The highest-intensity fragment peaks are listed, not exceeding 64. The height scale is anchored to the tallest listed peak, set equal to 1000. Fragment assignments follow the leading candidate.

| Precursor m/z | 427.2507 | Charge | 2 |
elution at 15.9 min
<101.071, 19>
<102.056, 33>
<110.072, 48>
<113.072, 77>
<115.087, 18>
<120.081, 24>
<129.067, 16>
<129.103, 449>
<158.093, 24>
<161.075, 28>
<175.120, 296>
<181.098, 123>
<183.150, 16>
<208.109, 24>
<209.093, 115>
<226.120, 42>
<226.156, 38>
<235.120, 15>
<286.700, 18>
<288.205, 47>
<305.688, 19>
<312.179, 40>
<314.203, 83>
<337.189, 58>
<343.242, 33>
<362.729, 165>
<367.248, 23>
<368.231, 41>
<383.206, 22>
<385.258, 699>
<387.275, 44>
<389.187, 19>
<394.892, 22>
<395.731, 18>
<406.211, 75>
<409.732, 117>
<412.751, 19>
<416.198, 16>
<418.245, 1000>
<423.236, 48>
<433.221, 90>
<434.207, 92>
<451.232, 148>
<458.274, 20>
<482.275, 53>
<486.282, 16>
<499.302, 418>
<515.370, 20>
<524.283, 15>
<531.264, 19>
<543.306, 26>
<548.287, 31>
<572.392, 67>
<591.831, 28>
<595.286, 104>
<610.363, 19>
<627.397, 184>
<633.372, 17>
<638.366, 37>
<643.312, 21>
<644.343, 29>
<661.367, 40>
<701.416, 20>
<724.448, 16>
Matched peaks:
a1 102.056
y1-NH3 158.093
y1 175.120
b2-H2O 209.093
b4-H2O^2 226.120
internal PK 226.156
y2 288.205
y5-NH3^2 305.688
y5^2 314.203
b3-H2O 337.189
y6^2 362.729
y3-H2O 367.248
y3-NH3 368.231
y3 385.258
parent-H2O^2 418.245
b4-H2O 451.232
y4-NH3 482.275
y4 499.302
b5-H2O 548.287
y5 627.397
b6-H2O 661.367
y6 724.448
Top candidate: EPKNPLR
Estimated probability: 0.99
Calculated monoisotopic mass: 852.4818 Da
Precursor error: +6.0 ppm
Intensity explained: 64%
Bond coverage: 6 of 6
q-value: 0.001
Protein's organism: Acididesulfobacillus acetoxydans
Observed mass: 852.487 Da

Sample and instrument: Taxonomy: Acididesulfobacillus acetoxydans. The sample: strain: DSM 29876; material: cells; medium: anoxic basal medium with glycerol and yeast extract; time: mid-exponential phase; treatment: sulfate as electron acceptor (20 mM sulfate). Digestion enzyme: trypsin. These are HCD spectra acquired on Orbitrap Exploris 480.